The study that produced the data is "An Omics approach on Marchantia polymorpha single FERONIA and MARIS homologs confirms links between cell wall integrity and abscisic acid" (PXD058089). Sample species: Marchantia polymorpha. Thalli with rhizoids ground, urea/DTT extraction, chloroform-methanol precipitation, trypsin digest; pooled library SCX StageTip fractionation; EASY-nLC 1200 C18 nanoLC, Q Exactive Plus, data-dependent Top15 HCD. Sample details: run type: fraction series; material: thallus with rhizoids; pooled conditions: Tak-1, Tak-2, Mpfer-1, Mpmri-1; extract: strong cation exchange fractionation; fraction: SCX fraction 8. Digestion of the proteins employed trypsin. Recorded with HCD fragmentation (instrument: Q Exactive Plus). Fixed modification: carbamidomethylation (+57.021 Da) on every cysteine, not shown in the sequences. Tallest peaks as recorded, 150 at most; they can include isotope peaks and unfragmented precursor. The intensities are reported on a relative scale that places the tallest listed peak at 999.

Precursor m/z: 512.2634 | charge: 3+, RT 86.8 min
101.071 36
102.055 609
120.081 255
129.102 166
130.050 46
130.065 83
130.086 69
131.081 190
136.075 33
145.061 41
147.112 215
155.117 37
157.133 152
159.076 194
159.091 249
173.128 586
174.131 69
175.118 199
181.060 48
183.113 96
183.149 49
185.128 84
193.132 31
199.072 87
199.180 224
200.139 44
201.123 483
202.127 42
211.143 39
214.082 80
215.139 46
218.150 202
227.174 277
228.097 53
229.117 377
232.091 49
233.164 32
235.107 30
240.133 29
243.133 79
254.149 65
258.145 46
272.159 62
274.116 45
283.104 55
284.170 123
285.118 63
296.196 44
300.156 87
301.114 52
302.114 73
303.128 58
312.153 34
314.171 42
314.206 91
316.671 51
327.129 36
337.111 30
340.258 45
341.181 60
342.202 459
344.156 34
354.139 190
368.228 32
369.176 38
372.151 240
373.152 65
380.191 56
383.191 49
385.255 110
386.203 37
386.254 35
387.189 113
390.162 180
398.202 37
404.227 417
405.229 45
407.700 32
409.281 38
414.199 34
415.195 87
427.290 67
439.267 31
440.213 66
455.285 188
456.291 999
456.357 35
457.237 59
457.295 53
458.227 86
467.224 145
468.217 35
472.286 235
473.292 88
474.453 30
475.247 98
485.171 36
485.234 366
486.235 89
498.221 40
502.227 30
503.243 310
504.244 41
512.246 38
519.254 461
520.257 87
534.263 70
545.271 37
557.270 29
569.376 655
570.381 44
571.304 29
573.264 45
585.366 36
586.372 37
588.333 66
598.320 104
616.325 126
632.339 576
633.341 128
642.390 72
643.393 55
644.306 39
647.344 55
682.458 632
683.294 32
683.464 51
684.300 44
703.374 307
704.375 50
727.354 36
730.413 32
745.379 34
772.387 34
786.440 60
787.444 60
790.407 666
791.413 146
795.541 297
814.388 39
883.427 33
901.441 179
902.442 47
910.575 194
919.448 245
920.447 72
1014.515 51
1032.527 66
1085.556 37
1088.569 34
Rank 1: LSGSSALESALDWAK, almost certain
Modified residues: none | Elemental formula: C67H107N17O24 | Calculated monoisotopic mass: 1533.7675 Da | Share of listed intensity explained: 46% | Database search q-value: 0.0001
Annotated peaks:
m/z 790.407: y(7)
m/z 102.055: immonium E
m/z 173.128: a(2)
m/z 632.339: y(5)
m/z 201.123: b(2)
m/z 519.254: y(4)
m/z 404.227: y(3)
m/z 485.234: b(6)-H2O
m/z 503.243: b(6)
m/z 703.374: y(6)
m/z 159.091: immonium W
m/z 919.448: y(8)
m/z 147.112: y(1)
m/z 218.150: y(2)
m/z 901.441: y(8)-H2O
m/z 129.102: y(1)-H2O
m/z 791.413: y(7) isotope
m/z 633.341: y(5) isotope
m/z 616.325: b(7)
m/z 387.189: y(7)-NH3 2+
m/z 598.320: b(7)-H2O
m/z 475.247: a(6)
m/z 183.113: b(2)-H2O
m/z 486.235: int ALDW
m/z 300.156: int ALD
m/z 415.195: int LDW
m/z 520.257: y(4) isotope
m/z 214.082: int SGS-H2O
m/z 920.447: y(8) isotope
m/z 130.086: y(1)-NH3
m/z 174.131: a(2) isotope
m/z 588.333: a(7)
m/z 1032.527: y(9)
m/z 254.149: int SAL-H2O
m/z 272.159: int SAL
m/z 303.128: int GSSA
m/z 1014.515: y(9)-H2O
m/z 316.671: y(5) 2+
m/z 704.375: y(6) isotope
m/z 232.091: int SGS
m/z 902.442: y(8)-H2O isotope
m/z 258.145: b(3)
m/z 405.229: y(3) isotope
m/z 200.139: y(2)-H2O
m/z 202.127: b(2) isotope
m/z 314.171: int ALE
m/z 504.244: b(6) isotope
m/z 814.388: b(9)-H2O
m/z 1085.556: y(10)-H2O
m/z 727.354: b(8)-H2O
m/z 772.387: y(7)-H2O
m/z 414.199: b(5)-H2O
m/z 502.227: y(4)-NH3
m/z 240.133: b(3)-H2O
Looks chimeric with: LDILLPIAR (2+), giving y(1) 175.118, b(2) 229.117, b(3) 342.202, b(4) 455.285, y(4) 456.291, y(5) 569.376, y(6) 682.458, y(7) 795.541